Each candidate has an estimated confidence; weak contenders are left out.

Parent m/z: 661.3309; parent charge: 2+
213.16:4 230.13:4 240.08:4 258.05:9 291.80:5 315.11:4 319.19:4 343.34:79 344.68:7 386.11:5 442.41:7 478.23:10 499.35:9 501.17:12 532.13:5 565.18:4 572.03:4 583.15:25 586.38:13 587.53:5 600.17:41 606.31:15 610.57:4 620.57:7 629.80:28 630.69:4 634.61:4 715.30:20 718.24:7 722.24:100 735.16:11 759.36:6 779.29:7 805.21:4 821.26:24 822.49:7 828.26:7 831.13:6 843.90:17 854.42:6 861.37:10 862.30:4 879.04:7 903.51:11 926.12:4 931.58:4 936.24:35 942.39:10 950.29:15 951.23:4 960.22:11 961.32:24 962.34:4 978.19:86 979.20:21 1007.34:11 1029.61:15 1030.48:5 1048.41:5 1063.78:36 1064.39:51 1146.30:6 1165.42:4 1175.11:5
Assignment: [Carbamidomethyl]-VTGADVPM[Oxidation]PYAK
Conf.: 0.85
Calculated monoisotopic mass: 1320.6384 Da
Error: +6.7 ppm
Bond coverage: 7 of 11
Observed mass: 1320.647 Da
Identified fragments: 230.13 a2, 240.08 b2-18, 258.05 b2, 315.11 b3, 386.11 b4, 478.23 y4, 501.17 b5, 583.15 y11(2+) or b6-17, 600.17 b6, 722.24 y6, 821.26 y7, 936.24 y8, 1007.34 y9, 1064.39 y10, 1165.42 y11

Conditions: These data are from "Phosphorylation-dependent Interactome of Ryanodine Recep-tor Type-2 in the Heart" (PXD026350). Biological source: Mus musculus. Sample conditions: material: heart ventricle lysate. Enzymatic digestion was performed using trypsin. The instrument in this experiment was LTQ Orbitrap Discovery; ions were fragmented by CID. Low-resolution MS/MS; allow 0.5 m/z on fragment masses.